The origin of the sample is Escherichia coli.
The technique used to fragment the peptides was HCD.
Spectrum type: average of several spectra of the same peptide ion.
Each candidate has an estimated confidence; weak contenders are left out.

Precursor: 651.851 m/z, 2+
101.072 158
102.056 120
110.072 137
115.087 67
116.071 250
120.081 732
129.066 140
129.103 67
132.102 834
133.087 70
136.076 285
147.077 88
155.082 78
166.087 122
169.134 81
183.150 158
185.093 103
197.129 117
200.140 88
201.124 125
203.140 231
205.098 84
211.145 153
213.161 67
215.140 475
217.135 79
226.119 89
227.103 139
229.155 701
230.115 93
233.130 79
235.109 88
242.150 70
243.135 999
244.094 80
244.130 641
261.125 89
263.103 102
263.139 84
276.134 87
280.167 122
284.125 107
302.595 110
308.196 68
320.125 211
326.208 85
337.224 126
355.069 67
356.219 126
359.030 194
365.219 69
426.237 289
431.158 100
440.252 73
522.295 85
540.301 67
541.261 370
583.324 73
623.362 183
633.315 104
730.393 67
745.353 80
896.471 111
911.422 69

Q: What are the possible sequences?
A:
- LELPSLQDFGAL (0.99)

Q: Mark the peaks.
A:
243.14,b2
132.10,y1
120.08,immonium F
215.14,a2
541.26,internal PSLQD
426.24,internal PSLQ
203.14,y2
320.13,internal DFG
101.07,immonium Q
356.22,b3
102.06,immonium E
896.47,b8
276.13,internal FGA
522.30,b5-18
242.15,y3-18
540.30,b5

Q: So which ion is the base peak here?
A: m/z: 243.135 | Ion: b2 | Description: the first 2 residues (LE), charge 1+

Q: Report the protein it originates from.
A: Pyruvate dehydrogenase E1 component (aceE, P0AFG8), residues 474 to 485.

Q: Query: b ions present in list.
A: b2, b3, b5 and b8.